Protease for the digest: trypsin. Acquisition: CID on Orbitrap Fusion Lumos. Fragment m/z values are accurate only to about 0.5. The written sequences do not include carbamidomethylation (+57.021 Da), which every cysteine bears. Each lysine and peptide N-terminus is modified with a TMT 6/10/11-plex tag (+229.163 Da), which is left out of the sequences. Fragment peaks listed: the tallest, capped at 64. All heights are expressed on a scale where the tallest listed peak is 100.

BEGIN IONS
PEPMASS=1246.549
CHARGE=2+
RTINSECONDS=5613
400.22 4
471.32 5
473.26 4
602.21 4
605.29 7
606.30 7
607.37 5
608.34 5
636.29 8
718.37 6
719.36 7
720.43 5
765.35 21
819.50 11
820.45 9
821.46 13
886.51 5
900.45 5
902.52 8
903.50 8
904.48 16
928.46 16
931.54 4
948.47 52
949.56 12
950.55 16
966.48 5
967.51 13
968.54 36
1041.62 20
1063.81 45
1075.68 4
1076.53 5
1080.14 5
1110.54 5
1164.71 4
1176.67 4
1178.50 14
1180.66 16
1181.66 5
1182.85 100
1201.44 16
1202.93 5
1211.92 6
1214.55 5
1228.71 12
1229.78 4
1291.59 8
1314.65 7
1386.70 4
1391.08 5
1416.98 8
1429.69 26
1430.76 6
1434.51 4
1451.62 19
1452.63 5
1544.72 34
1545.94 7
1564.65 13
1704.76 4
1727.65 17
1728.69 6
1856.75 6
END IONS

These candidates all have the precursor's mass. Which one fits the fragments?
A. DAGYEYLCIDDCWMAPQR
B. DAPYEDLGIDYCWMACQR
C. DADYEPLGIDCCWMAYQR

Answer: A, DAGYEYLCIDDCWMAPQR.

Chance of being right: 99%
Peaks accounted for: 400.22 [y3 +PQR], 471.32 [y4 +A], 602.21 [y5 +M], 948.47 [y7 +CW], 1178.50 [y9 +DD], 1291.59 [y10 +I], 1451.62 [y11 +C], 1564.65 [y12 +L], 1727.65 [y13 +Y], 1856.75 [y14 +E], 473.26 [b3 +DAG], 636.29 [b4 +Y], 765.35 [b5 +E], 928.46 [b6 +Y], 1041.62 [b7 +L], 1201.44 [b8 +C], 1314.65 [b9 +I], 1429.69 [b10 +D], 1544.72 [b11 +D], 1704.76 [b12 +C], 931.54 [y7-NH3], 1434.51 [y11-NH3], 900.45 [a6], 949.56 [y7 M+1], 1430.76 [b10 M+1], 1452.63 [y11 M+1], 1728.69 [y13 M+1]